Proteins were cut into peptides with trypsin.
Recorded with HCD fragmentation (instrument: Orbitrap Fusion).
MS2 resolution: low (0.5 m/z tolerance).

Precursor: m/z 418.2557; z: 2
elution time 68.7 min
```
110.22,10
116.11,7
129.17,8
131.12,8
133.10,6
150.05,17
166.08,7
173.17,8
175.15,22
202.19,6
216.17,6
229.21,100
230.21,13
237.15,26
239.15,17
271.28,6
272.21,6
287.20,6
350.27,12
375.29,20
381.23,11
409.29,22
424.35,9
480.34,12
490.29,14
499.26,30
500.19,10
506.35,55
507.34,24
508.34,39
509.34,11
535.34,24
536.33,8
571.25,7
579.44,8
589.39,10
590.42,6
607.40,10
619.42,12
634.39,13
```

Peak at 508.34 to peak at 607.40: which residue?
The two peaks differ by 99.06; this matches valine (V), residue mass 99.07.

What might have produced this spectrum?
1. HTGLVVPL: 98%

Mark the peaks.
229.21 [y2], 508.34 [b5], 239.15 [b2], 490.29 [b5-H2O], 480.34 [a5], 509.34 [b5 isotope], 381.23 [a4], 607.40 [b6], 589.39 [b6-H2O]

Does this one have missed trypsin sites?
Count: 0.

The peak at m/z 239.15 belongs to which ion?
m/z: 239.15 | Ion: b2 | Description: the first 2 residues (HT), charge 1+

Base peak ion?
m/z 229.21 is assigned as y2, that is, the last 2 residues (PL), charge 1+.